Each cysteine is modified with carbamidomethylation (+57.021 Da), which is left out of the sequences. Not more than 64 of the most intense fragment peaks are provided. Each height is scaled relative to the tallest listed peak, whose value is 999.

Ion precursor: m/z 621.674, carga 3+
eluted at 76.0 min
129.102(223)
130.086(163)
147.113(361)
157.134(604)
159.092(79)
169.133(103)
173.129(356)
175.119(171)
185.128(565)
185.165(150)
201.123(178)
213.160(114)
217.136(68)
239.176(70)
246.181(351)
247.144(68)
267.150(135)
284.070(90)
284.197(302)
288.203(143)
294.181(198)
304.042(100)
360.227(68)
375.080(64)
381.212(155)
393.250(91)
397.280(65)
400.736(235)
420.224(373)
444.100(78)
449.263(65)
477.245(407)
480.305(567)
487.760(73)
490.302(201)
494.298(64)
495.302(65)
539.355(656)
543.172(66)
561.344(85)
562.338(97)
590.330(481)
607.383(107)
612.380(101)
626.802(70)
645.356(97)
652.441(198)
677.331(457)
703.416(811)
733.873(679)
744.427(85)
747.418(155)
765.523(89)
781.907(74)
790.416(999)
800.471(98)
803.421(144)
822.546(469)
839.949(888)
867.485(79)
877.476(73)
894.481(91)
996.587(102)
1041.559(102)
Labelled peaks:
- 175.119: y1
- 288.203: y2
- 803.421: y6
- 626.802: y10++
- 677.331: y11++
- 733.873: y12++
- 790.416: y13++
- 839.949: y14++
- 185.128: b2
- 284.197: b3
- 397.280: b4
- 781.907: y13-NH3++
- 157.134: a2
Hits:
  ALVLLTQLADCNQLLR and a sodium ion in place of a proton (+21.982 Da), position not fixed by the fragments (90%)
Source protein: Apolipophorin (PSYICH_LOCUS3168, A0A9P0CET2); Measured neutral mass: 1862.000 Da

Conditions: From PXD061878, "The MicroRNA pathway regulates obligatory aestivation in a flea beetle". Sampled organism(s): Psylliodes chrysocephalus. Proteins were cut into peptides with trypsin. Instrument: Q Exactive, HCD.